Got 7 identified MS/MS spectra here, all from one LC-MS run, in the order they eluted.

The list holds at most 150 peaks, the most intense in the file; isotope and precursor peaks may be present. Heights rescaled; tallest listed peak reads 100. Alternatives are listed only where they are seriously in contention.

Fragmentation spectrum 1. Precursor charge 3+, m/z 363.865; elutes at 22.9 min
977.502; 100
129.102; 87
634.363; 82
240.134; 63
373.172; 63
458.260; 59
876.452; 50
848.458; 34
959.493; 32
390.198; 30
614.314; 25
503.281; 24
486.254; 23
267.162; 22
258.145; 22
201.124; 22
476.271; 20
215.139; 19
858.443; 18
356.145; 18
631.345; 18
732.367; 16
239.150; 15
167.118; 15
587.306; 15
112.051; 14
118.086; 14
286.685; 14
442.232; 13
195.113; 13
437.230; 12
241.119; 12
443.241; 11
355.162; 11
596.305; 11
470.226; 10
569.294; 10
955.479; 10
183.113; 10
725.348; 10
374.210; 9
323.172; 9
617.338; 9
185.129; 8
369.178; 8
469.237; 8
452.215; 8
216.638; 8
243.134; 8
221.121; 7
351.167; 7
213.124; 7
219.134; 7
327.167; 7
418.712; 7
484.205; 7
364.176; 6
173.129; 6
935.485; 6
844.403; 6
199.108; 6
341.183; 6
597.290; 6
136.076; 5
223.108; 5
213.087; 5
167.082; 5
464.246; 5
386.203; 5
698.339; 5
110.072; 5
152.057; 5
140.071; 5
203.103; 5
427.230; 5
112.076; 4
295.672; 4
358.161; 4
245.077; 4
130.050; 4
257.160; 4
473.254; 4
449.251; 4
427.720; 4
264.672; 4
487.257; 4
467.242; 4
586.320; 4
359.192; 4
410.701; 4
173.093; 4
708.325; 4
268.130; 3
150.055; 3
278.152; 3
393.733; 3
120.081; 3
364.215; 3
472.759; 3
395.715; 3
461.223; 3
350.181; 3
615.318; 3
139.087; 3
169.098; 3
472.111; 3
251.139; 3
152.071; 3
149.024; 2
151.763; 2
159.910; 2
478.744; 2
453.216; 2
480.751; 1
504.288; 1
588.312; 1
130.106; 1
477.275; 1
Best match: KEDIQKETV - near certain
Identified fragments: y(1) 118.09, y(2) 219.13, y(4) 476.27, y(7)+++ 278.15, b(2) 258.15, b(3) 373.17, b(4) 486.25, b(5) 614.31, y(2)-H2O 201.12, y(4)-H2O 458.26, y(5)-H2O 586.32, y(5)-NH3 587.31, b(2)-H2O 240.13, b(2)-NH3 241.12, b(3)-H2O 355.16, b(3)-NH3 356.15, b(5)-H2O 596.31, b(5)-NH3 597.29, b(7)-NH3++ 427.72, b(8)-NH3 955.48, internal-KET-H2O 341.18, internal-EDI 358.16, internal-KET 359.19, internal-QKE 386.20, y(4) isotope 477.28, b(4) isotope 487.26, y(5)-NH3 isotope 588.31, b(5) isotope 615.32

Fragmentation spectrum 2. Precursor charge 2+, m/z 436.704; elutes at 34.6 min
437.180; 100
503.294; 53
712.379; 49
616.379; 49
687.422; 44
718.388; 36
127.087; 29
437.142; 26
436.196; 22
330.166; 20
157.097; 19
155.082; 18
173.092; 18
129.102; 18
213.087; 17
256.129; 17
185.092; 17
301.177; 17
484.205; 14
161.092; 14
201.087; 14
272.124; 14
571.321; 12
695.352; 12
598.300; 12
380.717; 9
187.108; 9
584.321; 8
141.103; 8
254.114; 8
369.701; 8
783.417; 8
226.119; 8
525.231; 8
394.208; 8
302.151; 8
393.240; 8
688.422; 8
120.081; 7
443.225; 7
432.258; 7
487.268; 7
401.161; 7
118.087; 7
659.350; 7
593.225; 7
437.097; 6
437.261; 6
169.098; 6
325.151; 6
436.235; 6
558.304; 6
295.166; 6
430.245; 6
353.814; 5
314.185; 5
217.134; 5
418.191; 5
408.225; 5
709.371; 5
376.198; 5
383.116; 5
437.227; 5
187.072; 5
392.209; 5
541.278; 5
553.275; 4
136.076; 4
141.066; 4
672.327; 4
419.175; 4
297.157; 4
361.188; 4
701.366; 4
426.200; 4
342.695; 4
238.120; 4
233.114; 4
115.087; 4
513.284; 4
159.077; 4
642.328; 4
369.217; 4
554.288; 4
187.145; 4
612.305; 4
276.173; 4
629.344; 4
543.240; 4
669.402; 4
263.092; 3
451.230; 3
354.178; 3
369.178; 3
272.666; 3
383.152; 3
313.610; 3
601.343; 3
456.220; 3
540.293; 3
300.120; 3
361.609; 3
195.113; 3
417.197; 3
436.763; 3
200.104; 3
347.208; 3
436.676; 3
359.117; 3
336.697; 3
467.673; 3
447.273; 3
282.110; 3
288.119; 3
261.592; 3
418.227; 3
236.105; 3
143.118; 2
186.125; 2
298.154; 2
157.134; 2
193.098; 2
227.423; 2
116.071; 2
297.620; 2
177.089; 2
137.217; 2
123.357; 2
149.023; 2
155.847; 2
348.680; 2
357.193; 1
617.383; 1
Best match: AEAPSSPDV - very likely
Identified fragments: y(1) 118.09, y(2) 233.11, y(3) 330.17, y(4) 417.20, y(7) 672.33, b(2) 201.09, b(3) 272.12, b(4) 369.18, b(6) 543.24, b(3)-H2O 254.11, b(6)-H2O 525.23, a(2) 173.09
Likely interfering peptide: GPFKGPQAA, charge 2, m/z 436.74; its peaks: b(2) 155.08, y(2) 161.09, b(3) 302.15, b(4) 430.25, y(5) 443.23, b(5) 487.27, y(6) 571.32, b(6) 584.32, b(7) 712.38, y(7) 718.39, b(8) 783.42

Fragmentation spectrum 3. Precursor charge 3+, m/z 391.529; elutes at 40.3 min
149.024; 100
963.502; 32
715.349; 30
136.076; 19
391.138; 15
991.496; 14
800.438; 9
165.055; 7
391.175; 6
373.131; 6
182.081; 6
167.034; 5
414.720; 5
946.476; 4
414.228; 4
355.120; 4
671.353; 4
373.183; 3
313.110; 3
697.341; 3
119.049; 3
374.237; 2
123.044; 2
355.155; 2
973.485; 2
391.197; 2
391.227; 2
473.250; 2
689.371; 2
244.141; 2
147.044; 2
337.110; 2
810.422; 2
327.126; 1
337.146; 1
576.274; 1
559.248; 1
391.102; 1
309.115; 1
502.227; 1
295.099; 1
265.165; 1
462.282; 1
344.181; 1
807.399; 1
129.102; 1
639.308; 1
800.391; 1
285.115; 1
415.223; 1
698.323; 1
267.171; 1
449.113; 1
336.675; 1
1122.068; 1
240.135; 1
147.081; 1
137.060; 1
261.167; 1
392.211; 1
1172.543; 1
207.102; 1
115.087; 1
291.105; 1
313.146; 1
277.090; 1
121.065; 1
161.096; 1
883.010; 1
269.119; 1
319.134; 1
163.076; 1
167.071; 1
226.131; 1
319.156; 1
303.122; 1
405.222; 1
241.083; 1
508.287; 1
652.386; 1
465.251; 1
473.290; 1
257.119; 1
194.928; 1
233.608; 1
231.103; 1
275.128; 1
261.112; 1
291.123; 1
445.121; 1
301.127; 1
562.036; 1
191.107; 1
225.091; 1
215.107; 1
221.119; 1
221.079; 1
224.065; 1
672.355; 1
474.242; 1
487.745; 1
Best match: RSEEGRLYY - near certain
Identified fragments: y(1) 182.08, y(5) 671.35, y(6) 800.39, b(2) 244.14, b(3) 373.18, b(4) 502.23, b(5) 559.25, b(6) 715.35, b(7)++ 414.72, b(8) 991.50, b(2)-H2O 226.13, b(6)-H2O 697.34, b(6)-NH3 698.32, b(7)-H2O 810.42, b(8)-H2O 973.49, a(8) 963.50, immonium Y 136.08, b(7)++ isotope 415.22, y(5) isotope 672.36

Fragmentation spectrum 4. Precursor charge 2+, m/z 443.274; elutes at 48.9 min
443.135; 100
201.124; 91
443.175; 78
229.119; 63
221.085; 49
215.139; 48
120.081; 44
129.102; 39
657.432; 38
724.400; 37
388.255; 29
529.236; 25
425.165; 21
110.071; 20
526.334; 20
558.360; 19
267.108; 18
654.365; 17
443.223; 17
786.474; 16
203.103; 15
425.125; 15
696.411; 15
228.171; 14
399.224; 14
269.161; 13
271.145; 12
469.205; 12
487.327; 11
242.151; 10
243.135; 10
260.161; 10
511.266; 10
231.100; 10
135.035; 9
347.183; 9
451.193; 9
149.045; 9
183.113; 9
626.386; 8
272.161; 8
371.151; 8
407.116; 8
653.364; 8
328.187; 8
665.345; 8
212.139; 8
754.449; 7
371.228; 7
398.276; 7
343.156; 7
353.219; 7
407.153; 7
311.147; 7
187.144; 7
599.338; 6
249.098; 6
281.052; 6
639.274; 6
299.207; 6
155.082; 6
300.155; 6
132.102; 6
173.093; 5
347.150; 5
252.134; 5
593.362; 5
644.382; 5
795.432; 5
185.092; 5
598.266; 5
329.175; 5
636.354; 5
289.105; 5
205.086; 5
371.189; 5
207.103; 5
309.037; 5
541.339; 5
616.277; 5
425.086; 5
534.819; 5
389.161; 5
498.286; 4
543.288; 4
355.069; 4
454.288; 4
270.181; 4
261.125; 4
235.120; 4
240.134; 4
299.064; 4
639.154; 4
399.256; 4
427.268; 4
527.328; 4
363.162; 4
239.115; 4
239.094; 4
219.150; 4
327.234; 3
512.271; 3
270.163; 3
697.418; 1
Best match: VEVAVKQI - near certain
Identified fragments: y(1) 132.10, y(2) 260.16, y(3) 388.26, y(4) 487.33, y(5) 558.36, y(6) 657.43, y(7) 786.47, b(2) 229.12, b(3) 328.19, b(4) 399.22, b(5) 498.29, b(6) 626.39, b(7) 754.45, y(2)-H2O 242.15, y(2)-NH3 243.14, y(3)-NH3 371.23, y(5)-NH3 541.34, a(2) 201.12, internal-VAV 270.18, internal-AVK 299.21, internal-EVA 300.16, internal-VAVK 398.28, internal-AVKQ 427.27

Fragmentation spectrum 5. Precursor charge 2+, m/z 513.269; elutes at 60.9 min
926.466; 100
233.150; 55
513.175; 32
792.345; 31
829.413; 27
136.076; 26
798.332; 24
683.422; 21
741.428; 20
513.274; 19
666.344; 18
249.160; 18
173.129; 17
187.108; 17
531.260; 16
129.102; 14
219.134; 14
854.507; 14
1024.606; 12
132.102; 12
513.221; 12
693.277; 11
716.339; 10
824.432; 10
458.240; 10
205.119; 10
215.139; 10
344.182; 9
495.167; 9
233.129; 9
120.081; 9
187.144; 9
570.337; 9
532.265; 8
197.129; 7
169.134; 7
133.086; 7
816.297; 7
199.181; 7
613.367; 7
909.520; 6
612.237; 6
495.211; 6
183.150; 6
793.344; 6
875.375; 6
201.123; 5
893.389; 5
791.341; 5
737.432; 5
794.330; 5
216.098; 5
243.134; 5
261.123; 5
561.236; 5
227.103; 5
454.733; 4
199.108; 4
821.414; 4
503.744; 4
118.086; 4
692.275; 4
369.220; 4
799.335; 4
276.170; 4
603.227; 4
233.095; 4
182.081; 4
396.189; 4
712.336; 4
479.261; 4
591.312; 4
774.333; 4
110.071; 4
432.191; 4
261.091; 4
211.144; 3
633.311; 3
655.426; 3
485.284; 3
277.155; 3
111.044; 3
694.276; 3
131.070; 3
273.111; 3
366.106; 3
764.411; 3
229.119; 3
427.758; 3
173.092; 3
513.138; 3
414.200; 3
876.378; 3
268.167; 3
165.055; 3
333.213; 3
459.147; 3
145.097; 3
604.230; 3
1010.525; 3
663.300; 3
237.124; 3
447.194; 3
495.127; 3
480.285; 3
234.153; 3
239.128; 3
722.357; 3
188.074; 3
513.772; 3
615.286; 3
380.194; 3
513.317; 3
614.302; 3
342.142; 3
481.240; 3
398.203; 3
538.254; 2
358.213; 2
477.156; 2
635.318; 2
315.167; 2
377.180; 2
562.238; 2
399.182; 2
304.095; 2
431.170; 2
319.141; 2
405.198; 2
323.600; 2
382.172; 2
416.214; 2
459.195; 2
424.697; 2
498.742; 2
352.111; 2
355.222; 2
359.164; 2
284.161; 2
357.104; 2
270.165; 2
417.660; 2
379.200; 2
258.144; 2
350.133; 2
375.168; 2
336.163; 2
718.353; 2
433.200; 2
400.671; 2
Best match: VPYGEFKSV - near certain
Identified fragments: y(1) 118.09, y(2) 205.12, y(3) 333.21, y(4) 480.29, y(6) 666.34, y(7) 829.41, y(8) 926.47, b(2) 197.13, b(7) 821.41, b(8)++ 454.73, y(2)-H2O 187.11, y(5)-H2O 591.31, a(2) 169.13, internal-YGE 350.13, internal-PYGEFK 722.36, immonium F 120.08, immonium Y 136.08
Likely interfering peptide: ATIQRIPEV, charge 2, m/z 513.80; its peaks: b(2) 173.09, y(3) 344.18, b(5) 570.34, y(5) 613.37, b(6) 683.42, y(6) 741.43, y(7) 854.51, b(8) 909.52

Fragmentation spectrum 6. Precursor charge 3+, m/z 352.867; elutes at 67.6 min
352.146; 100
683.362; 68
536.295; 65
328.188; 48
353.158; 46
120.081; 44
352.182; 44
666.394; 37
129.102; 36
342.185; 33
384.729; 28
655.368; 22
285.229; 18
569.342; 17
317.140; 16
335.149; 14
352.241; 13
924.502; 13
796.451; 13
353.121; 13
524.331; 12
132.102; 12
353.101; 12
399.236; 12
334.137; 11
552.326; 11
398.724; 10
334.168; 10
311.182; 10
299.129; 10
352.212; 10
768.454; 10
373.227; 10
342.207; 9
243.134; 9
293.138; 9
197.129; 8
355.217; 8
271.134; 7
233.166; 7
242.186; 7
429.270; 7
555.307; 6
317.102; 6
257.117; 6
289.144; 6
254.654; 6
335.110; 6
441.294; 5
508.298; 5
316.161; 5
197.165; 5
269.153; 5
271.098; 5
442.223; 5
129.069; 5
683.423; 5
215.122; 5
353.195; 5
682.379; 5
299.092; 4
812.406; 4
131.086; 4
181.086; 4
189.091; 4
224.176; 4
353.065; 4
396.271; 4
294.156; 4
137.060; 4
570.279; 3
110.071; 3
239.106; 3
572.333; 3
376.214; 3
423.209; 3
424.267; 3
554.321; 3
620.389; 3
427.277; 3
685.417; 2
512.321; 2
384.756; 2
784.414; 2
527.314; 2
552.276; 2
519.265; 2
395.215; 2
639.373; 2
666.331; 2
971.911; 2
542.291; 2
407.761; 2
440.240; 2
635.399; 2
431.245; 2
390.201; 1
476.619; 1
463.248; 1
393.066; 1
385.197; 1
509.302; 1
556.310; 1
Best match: IERHFIEI - near certain
Identified fragments: y(1) 132.10, b(2) 243.13, b(3) 399.24, b(4) 536.30, b(5) 683.36, b(5)++ 342.19, b(6) 796.45, b(6)++ 398.72, b(7)++ 463.25, b(4)-NH3 519.27, b(5)-NH3 666.33, a(4) 508.30, a(5) 655.37, a(6) 768.45, internal-FIE 390.20, internal-ERH 423.21, internal-RHFI 554.32, internal-ERHF 570.28, immonium H 110.07, immonium F 120.08, a(4) isotope 509.30

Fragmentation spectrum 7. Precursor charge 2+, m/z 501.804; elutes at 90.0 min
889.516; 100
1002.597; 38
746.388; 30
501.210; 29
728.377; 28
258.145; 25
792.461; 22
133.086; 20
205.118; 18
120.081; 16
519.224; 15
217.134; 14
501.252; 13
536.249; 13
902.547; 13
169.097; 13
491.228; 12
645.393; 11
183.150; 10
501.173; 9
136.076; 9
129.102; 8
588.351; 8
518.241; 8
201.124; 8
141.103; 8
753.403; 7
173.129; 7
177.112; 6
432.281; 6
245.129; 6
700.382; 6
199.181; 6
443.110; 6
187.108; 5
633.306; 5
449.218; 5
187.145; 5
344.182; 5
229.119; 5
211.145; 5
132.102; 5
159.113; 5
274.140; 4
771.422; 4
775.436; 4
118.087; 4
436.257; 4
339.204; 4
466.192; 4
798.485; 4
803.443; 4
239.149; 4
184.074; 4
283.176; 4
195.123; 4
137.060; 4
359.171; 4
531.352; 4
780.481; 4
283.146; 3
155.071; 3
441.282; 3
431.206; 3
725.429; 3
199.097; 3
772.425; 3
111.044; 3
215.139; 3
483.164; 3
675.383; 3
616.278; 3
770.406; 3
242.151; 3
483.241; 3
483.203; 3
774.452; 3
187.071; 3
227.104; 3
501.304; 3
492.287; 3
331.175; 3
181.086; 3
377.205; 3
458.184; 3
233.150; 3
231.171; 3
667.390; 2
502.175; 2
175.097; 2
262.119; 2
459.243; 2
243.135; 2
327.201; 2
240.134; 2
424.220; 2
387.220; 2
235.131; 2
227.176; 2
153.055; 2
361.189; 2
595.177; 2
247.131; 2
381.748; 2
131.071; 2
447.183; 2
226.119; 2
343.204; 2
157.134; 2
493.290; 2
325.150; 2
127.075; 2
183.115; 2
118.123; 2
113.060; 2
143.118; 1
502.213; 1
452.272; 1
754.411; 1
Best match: LPFNVKVSV - near certain
Identified fragments: y(1) 118.09, y(2) 205.12, y(4) 432.28, y(5) 531.35, y(6) 645.39, y(7) 792.46, y(8) 889.52, b(2) 211.15, b(7) 798.49, y(2)-H2O 187.11, y(7)-H2O 774.45, y(7)-NH3 775.44, y(8)-H2O++ 436.26, b(7)-H2O 780.48, a(2) 183.15, precursor 1002.60, internal-PFN 359.17, internal-FNV 361.19, internal-NVKV 441.28, immonium F 120.08

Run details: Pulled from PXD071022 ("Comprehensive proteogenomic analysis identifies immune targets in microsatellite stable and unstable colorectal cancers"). The origin of the sample is Homo sapiens. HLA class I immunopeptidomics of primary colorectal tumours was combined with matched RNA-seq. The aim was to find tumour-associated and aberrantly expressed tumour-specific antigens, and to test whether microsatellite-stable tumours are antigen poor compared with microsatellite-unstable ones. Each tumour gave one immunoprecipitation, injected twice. The sample: material: primary tumor tissue (large intestine); clinical group: mucinous adenocarcinoma; extract: HLA class I peptides (W6/32 immunoprecipitation). Peptides analyzed as is, no protease digest. Run on Orbitrap Ascend.